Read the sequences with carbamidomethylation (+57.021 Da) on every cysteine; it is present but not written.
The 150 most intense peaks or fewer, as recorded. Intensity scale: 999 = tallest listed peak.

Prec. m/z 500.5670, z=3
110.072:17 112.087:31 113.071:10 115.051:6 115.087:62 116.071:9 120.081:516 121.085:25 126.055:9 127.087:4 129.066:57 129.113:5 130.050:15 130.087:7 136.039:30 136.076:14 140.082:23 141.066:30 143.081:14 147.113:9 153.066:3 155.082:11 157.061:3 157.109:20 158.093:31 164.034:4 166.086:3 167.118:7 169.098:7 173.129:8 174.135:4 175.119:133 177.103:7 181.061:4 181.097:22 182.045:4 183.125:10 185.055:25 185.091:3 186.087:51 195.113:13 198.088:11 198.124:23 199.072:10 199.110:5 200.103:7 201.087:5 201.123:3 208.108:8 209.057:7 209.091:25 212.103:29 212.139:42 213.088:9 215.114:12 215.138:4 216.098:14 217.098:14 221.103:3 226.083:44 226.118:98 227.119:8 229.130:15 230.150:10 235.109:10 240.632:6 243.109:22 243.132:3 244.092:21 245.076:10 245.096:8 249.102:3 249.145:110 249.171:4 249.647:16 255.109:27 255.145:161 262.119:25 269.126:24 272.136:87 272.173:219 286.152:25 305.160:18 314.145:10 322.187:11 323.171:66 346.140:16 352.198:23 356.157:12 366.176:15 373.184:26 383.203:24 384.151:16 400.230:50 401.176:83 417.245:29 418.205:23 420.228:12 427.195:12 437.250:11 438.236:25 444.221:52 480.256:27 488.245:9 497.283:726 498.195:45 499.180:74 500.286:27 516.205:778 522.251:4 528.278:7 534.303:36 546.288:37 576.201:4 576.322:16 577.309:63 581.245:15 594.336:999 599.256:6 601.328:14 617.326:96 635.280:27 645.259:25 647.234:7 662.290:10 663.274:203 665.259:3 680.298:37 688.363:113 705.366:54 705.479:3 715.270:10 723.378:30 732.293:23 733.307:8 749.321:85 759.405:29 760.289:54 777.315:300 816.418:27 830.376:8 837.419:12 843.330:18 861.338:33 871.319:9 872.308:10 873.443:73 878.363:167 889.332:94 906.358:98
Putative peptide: RDEDFNEPPQPR, 0.99
Modifications: none | Elemental formula: C63H94N20O23 | Monoisotopic mass: 1498.6801 Da | Precursor error: -0.6 ppm | Intensity explained: 76% | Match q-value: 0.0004 | Order taken from the database: R1-D2
Annotated peaks:
594.336	y5+
516.205	b4+
497.283	y4+
120.081	imm(F)
777.315	b6+
272.173	y2+
663.274	b5+
878.363	a7+
255.145	y2-NH3+
175.119	y1+
249.145	y4++
906.358	b7+
226.118	int. PQ
889.332	b7-NH3+
272.136	b2+
749.321	a6+
401.176	b3+
323.171	int. PPQ
577.309	y5-NH3+
760.289	b6-NH3+
705.366	y6-H2O+
400.230	y3+
498.195	b4-H2O+
226.083	int. NE-H2O
158.093	y1-NH3+
112.087	imm(R-NH3)
723.378	y6+
480.256	y4-NH3+
255.109	b2-NH3+
635.280	a5+
373.184	a3+
121.085	imm(F) iso1
645.259	b5-H2O+
262.119	int. FN
383.203	y3-NH3+
198.124	int. PQ-CO
244.092	int. NE
157.109	y1-H2O+
384.151	b3-NH3+
249.647	y4++ iso1
216.098	int. NE-CO
195.113	int. PP
837.419	y7+
245.076	int. DE
227.119	int. PQ iso1
245.096	int. NE iso1
167.118	int. PP-CO
240.632	y4-NH3++
129.113	a1+

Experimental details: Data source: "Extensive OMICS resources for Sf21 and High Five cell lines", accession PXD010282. Species listed for the study: Spodoptera frugiperda and Trichoplusia ni. Conditions of this sample: strain: Sf21; material: cells; extract: tryptic peptides, high pH reversed-phase prefractionated; method: MaxQuant Andromeda peak list, HCD FTMS. The proteins had been digested by trypsin. Fragments with a clear isotope pattern were recalculated as singly charged ions.